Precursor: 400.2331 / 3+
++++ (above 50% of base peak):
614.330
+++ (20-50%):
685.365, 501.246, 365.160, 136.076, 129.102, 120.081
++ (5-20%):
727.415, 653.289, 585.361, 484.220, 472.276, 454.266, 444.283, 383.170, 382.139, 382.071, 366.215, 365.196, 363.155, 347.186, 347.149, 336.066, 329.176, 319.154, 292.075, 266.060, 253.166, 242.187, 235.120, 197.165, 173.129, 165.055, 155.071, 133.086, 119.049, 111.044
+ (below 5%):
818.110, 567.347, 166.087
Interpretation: KLTELLRYY
Estimated confidence: high, 99%
Lower-ranked matches: nothing close
Elemental formula: C57H91N13O15
Calculated mass: 1197.6758 Da
Precursor mass error: +1.4 ppm
Organism: Homo sapiens
Residues the ladder does not order: K1-L2, T3-E4, R7-Y9
Peak labels: 614.330 = y4; 501.246 = y3; 136.076 = imm. Y; 472.276 = b4; 727.415 = y5; 242.187 = b2; 484.220 = y3-NH3; 454.266 = b4-H2O; 444.283 = a4; 585.361 = b5; 567.347 = b5-H2O

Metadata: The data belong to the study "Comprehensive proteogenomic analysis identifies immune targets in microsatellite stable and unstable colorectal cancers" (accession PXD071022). The origin of the sample is Homo sapiens. Recorded for this sample: material: primary tumor tissue (colon); clinical group: colorectal adenocarcinoma; extract: HLA class I peptides (W6/32 immunoprecipitation). Digestion protocol: none (no protease). Measurements were performed with Orbitrap Ascend as the instrument.